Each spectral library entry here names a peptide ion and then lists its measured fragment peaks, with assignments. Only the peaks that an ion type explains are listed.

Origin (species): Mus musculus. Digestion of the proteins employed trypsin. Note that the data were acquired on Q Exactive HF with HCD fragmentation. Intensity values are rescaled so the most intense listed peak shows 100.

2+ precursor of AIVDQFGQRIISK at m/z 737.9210
[
101.071	14 imm(Q)
120.081	20 imm(F)
129.102	70 y1-H2O
130.086	56 y1-NH3
147.113	100 y1
157.134	69 a2
185.128	65 b2
234.145	35 y2
347.229	12 y3
508.268	12 b9++
538.813	15 y9++
596.326	14 y10++
645.860	27 y11++
801.498	36 y7
948.561	24 y8
1076.619	14 y9
1191.654	31 y10
1241.685	16 b11
1290.708	17 y11
]
Confidence: 99%

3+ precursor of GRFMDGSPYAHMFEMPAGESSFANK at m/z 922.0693
[
110.072	93 imm(H)
120.081	21 imm(F)
129.102	39 y1-H2O
147.113	30 y1
226.118	13 internal-PAG
261.155	22 y2
332.193	18 y3
355.162	11 internal-PAGE
607.266	37 b5
610.269	91 b11++
653.323	17 y6
675.789	51 b12++
749.327	26 b13++
751.317	15 b7
813.844	82 b14++
839.389	13 y8
879.362	36 b15++
1007.479	100 y10
1011.438	19 b9
1054.471	13 a10
1082.472	79 b10
1414.631	21 y13
1545.672	12 y14
]
Confidence: 99%